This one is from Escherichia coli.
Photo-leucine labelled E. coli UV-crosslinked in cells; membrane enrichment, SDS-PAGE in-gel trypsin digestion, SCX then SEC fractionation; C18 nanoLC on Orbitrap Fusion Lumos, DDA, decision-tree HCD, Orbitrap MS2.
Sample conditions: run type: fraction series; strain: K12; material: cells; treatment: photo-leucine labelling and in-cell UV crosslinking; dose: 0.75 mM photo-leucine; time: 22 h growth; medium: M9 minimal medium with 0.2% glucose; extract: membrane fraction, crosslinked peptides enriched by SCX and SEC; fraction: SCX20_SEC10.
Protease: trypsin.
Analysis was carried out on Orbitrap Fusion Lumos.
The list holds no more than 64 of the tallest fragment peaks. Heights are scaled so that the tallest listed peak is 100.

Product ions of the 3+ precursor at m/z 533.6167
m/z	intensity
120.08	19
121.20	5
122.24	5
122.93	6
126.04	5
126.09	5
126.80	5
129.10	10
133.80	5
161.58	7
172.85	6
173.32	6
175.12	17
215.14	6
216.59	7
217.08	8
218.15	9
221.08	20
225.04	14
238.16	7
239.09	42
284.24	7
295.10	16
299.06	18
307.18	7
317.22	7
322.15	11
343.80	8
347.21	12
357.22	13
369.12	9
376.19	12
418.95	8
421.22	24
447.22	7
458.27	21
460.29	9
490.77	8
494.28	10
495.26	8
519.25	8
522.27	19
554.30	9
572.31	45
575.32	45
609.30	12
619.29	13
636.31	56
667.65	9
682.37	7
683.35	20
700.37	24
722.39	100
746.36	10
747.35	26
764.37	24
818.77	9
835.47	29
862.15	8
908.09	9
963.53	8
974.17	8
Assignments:
y1+ +R 175.12
y2+ +M[Oxidation] 322.15
y3+ +V 421.22
y4+ +T 522.27
y5+ +N 636.31
y6+ +Q 764.37
b3+ +KAF 347.21
b4+ +I 460.29
b5+ +D 575.32
b6+ +F 722.39
b7+ +L 835.47
b8+ +Q 963.53
y3-CH4SO+ 357.22
y4-CH4SO+ 458.27
y5-CH4SO+ 572.31
y5-NH3+ 619.29
y6-CH4SO+ 700.37
y6-H2O+ 746.36
y6-NH3+ 747.35
int. FID 376.19
int. AFID 447.22
immonium F 120.08
Putative peptide: KAFIDFLQNTVM[Oxidation]R
ID confidence: high
Not ruled out: n/a
Modifications: oxidation on M12
Mass error: -0.2 ppm
Matched intensity: 59%
Cleavages seen: 10 of 12
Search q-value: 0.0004
Protein: Uncharacterized protein YiaF (yiaF, P0ADK2)
Residues: 35-47
Species: Escherichia coli
Neutral mass: 1597.828 Da